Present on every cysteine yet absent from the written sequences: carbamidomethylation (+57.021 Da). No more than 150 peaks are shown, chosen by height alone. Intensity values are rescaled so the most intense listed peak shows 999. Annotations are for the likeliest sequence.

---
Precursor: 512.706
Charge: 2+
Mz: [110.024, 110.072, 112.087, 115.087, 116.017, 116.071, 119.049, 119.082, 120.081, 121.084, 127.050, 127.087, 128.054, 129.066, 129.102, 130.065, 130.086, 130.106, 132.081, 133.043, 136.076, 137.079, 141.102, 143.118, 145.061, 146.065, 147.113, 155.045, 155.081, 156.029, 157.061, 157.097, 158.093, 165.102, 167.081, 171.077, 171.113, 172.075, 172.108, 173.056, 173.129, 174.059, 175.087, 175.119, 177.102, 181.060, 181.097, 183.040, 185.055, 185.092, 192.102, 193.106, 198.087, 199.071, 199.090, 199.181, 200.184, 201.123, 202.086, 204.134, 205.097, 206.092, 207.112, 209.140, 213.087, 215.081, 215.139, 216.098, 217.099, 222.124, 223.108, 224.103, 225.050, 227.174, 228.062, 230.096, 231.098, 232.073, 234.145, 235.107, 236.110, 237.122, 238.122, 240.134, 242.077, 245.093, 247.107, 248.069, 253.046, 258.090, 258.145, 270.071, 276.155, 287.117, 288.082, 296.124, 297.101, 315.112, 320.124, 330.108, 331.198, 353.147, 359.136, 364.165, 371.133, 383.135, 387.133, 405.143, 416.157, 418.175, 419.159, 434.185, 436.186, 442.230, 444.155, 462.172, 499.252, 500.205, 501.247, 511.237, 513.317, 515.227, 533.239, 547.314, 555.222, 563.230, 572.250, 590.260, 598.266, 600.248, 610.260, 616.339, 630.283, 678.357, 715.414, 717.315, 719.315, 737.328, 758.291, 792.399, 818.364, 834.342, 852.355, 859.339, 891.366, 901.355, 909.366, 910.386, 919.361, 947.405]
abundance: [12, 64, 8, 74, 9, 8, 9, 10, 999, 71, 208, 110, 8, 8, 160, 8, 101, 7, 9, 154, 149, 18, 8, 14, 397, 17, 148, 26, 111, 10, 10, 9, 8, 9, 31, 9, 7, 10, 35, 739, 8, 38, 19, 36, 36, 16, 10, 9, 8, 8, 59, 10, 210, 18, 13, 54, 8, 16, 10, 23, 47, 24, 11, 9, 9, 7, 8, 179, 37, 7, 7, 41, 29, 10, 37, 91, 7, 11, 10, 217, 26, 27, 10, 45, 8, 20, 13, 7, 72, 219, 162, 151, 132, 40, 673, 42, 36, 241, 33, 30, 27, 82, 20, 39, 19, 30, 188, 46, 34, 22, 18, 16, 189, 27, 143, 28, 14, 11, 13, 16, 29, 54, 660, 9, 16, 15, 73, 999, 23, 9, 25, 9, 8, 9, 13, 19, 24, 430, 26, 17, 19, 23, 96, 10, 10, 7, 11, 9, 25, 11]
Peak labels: 120.081 immonium F, 121.084 immonium F isotope, 127.087 int(GP-CO), 129.102 y1-H2O, 130.086 y1-NH3, 130.106 y1-H2O isotope, 133.043 immonium C(cam), 145.061 a2, 146.065 a2 isotope, 147.113 y1, 155.045 b2-H2O, 155.081 int(GP), 173.056 b2, 174.059 b2 isotope, 177.102 int(FG-CO), 205.097 int(FG), 230.096 int(PC-CO), 231.098 int(PC-CO) isotope, 258.090 int(PC), 258.145 y2-H2O, 270.071 b3-H2O, 276.155 y2, 287.117 y5-NH3^2, 288.082 b3, 315.112 int(GPC), 320.124 int(GDF), 387.133 int(PCE), 418.175 y3-H2O, 419.159 y3-NH3, 436.186 y3, 444.155 int(GPCE), 515.227 y4-H2O, 533.239 y4, 572.250 y5-H2O, 590.260 y5, 719.315 y6-H2O, 737.328 y6, 834.342 y7-H2O, 852.355 y7, 891.366 y8-H2O
Peptide: DGDFGPCEK (prob. 0.99)
Chemical formula: C42H61N11O17S
Calculated mass: 1023.3968 Da
Order taken from the database: D1-G2

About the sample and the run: The study covers Spodoptera frugiperda and Trichoplusia ni. Sample conditions: strain: Sf21; material: cells; extract: tryptic peptides, high pH reversed-phase prefractionated; method: MaxQuant Andromeda peak list, HCD FTMS. The digest was prepared with trypsin. Processing: isotope clusters collapsed and converted to charge 1; other peaks left as measured.